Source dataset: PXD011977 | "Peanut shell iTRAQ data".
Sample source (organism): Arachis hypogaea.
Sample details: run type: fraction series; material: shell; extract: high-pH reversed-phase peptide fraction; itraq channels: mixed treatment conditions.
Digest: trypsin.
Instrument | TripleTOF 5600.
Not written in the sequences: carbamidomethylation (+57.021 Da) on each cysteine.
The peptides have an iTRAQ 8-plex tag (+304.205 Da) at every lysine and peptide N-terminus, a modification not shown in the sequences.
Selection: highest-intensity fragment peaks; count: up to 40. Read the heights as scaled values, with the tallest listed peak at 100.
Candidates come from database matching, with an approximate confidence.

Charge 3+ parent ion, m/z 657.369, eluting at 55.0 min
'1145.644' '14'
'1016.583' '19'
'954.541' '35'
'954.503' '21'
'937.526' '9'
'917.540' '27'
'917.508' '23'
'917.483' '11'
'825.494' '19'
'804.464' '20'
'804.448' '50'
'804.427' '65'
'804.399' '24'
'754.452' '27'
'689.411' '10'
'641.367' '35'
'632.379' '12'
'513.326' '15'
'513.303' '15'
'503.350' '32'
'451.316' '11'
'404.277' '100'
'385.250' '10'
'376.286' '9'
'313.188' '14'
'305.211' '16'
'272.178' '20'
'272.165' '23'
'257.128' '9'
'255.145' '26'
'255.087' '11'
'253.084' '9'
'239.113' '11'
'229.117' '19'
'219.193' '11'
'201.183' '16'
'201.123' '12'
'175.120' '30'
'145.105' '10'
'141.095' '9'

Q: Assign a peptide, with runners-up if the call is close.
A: VVEGDIVEALQQLPR, 99%

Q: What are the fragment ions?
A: 175.120 y1, 385.250 y3, 641.367 y5, 754.452 y6, 825.494 y7, 954.541 y8, 404.277 b1, 503.350 b2, 689.411 b4, 804.448 b5, 917.540 b6, 1016.583 b7, 1145.644 b8, 255.145 y2-17, 937.526 y8-17, 376.286 a1, 201.123 internal VE-28, 229.117 internal VE, 313.188 internal ALQ, 305.211 tag ion

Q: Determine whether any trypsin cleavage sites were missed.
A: No missed cleavages.

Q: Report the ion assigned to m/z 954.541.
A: That peak, m/z 954.541, is y8: the last 8 residues (EALQQLPR), charge 1+.

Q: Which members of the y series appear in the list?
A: y1, y3, y5, y6, y7 and y8.

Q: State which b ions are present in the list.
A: b1, b2, b4, b5, b6, b7 and b8.